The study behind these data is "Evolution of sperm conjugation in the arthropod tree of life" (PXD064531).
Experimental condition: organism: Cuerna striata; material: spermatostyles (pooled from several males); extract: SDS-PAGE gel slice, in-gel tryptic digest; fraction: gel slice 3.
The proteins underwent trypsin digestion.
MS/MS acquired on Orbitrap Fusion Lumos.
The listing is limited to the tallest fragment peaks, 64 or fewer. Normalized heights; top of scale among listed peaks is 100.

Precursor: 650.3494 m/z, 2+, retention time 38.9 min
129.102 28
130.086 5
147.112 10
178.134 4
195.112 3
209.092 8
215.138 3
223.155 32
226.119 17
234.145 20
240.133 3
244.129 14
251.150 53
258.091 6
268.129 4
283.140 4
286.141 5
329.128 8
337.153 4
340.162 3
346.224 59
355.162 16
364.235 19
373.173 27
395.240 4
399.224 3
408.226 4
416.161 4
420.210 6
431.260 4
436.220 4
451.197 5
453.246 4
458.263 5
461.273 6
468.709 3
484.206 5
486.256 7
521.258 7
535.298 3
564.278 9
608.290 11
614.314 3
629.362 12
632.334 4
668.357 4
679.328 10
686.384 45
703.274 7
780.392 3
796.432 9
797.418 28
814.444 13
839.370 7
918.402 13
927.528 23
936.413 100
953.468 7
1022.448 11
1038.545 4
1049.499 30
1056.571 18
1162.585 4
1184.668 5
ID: DKEIQGPANLSK - near certain, 99%
Modifications: none | Elemental formula: C55H94N16O20 | Explained intensity: 40% | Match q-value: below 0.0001 | Measured neutral mass: 1298.684 Da
Peak labels: 129.102 y1-18, 130.086 y1-17, 147.112 y1, 226.119 b2-18, 234.145 y2, 244.129 b2, 283.140 internal-QGP, 340.162 internal-GPAN, 355.162 b3-18, 373.173 b3, 458.263 a4, 461.273 y4, 486.256 b4, 614.314 b5, 629.362 y6, 686.384 y7, 796.432 y8-18, 797.418 y8-17, 814.444 y8, 927.528 y9, 953.468 b9, 1056.571 y10, 1184.668 y11
Likely co-fragmented peptide: HLIPC(cam)ASTGESK/2 at m/z 650.32, with 251.150 b2, 364.235 b3, 420.210 y4, 521.258 y5, 608.290 y6, 679.328 y7, 936.413 y9, 1049.499 y10, 1162.585 y11